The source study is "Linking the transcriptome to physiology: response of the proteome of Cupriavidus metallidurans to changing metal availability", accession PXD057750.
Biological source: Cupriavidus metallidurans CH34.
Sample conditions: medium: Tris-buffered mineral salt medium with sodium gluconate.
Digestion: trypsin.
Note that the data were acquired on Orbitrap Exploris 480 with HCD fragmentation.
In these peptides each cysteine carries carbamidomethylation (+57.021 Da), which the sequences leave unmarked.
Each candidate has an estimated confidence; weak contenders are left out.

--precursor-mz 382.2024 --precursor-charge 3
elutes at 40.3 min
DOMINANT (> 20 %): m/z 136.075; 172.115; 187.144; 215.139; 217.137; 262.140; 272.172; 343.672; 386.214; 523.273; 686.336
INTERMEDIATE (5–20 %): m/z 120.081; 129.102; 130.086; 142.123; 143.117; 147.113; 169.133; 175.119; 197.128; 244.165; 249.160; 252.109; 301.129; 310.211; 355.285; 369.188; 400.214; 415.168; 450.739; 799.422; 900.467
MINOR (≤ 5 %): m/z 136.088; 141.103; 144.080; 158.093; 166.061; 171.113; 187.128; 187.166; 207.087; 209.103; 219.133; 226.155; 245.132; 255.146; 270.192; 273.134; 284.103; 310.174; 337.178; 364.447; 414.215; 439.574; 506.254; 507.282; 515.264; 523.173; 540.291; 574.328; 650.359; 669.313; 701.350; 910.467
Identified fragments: {"Imm-Y": 136.075, "y1-NH3": 158.093, "y1": 175.119, "int(IT-CO)": 187.144, "int(IT-H2O)": 197.128, "int(IT)": 215.139, "a2": 217.137, "b2": 245.132, "int(HN)": 252.109, "y2-NH3": 255.146, "y4²⁺": 262.140, "y2": 272.172, "int(YH-CO)": 273.134, "int(YH)": 301.129, "y5²⁺": 343.672, "y3-NH3": 369.188, "y3": 386.214, "y6²⁺": 400.214, "int(IYH)": 414.215, "y7²⁺": 450.739, "y8²⁺": 507.282, "int(TIYH)": 515.264, "y4": 523.273, "y5-NH3": 669.313, "y5": 686.336, "y6": 799.422, "y7": 900.467}
Candidates, best first:
1) MITIYHNPR - confident, 99%
Mods: none; Calculated monoisotopic mass: 1143.5859 Da; Bond coverage: 8 of 8; Species: Cupriavidus metallidurans; Measured neutral mass: 1143.585 Da; Order taken from the database: none